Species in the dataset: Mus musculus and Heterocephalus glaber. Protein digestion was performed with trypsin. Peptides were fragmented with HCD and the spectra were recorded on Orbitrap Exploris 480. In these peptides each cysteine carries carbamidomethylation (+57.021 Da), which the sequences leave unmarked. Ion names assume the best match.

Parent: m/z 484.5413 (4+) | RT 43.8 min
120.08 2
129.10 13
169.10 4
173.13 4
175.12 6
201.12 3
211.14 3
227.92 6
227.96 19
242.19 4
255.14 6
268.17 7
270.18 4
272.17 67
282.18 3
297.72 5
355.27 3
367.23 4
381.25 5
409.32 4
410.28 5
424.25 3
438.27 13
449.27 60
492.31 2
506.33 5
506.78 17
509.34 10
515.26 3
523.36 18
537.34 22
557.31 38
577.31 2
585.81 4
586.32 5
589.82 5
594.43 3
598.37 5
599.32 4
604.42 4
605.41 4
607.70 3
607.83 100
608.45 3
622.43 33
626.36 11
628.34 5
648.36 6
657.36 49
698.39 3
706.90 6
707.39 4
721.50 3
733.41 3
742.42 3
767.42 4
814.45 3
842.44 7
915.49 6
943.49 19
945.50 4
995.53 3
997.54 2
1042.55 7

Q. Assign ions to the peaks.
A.
169.10  int PA
173.13  int VT-CO
175.12  y1
201.12  int VT
211.14  int LP
242.19  b2
255.14  y2-NH3
268.17  int PAV
270.18  int AVV
272.17  y2
282.18  int LPA
355.27  b3
367.23  int PAVV
381.25  int LPAV
410.28  int KLPA
449.27  y7^2
506.33  b5-NH3
506.78  y8^2
515.26  y4
523.36  b5
557.31  y9^2
594.43  a6
604.42  b6-H2O
607.83  y10^2
622.43  b6
628.34  y5
648.36  y11-H2O^2
657.36  y11^2
698.39  y12-NH3^2
706.90  y12^2
721.50  b7
733.41  y13-H2O^2
742.42  y13^2
767.42  y6-NH3
995.53  y8-NH3

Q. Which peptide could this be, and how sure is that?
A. LKLPAVVTTDLRLNEPR (0.98)

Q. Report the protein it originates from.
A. Electron transfer flavoprotein subunit beta (GW7_13252, G5BR85, Heterocephalus glaber), residues 197 to 213; number of other genes with the same peptide: 1.